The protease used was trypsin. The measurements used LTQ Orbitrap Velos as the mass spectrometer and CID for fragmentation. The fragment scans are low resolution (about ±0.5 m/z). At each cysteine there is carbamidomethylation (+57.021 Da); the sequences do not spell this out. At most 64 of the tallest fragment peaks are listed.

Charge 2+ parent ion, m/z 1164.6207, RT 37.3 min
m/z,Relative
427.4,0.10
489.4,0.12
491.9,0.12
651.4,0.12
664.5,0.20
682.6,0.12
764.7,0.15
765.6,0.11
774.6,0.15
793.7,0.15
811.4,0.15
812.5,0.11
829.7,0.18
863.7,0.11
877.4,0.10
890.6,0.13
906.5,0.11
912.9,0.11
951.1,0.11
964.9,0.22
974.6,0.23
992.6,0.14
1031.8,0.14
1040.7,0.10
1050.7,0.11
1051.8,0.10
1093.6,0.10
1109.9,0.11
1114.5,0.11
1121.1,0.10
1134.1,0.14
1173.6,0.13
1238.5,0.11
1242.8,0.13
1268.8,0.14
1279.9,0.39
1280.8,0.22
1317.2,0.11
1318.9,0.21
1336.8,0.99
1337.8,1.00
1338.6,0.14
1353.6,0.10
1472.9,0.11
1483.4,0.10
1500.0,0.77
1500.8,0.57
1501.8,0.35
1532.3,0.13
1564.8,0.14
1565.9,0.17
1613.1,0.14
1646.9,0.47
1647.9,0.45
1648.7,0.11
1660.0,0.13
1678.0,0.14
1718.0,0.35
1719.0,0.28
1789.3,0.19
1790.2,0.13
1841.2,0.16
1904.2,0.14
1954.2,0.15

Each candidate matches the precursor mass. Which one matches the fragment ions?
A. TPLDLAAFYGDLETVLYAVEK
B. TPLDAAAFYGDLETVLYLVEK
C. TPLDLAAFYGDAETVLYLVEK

C

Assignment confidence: 99%
Labelled peaks:
427.4	b4
651.4	y5
664.5	b7-H2O
682.6	b7
764.7	y6
829.7	b8
863.7	y7
964.9	y8
974.6	b9-H2O
992.6	b9
1031.8	b10-H2O
1093.6	y9
1114.5	y20^2
1279.9	y11
1280.8	y11 M+1
1318.9	y12-H2O
1336.8	y12
1337.8	y12 M+1
1500.0	y13
1500.8	y13 M+1
1564.8	b15
1646.9	y14
1647.9	y14 M+1
1660.0	b16-H2O
1678.0	b16
1718.0	y15
1719.0	y15 M+1
1789.3	y16
1790.2	y16 M+1
1841.2	b17
1954.2	b18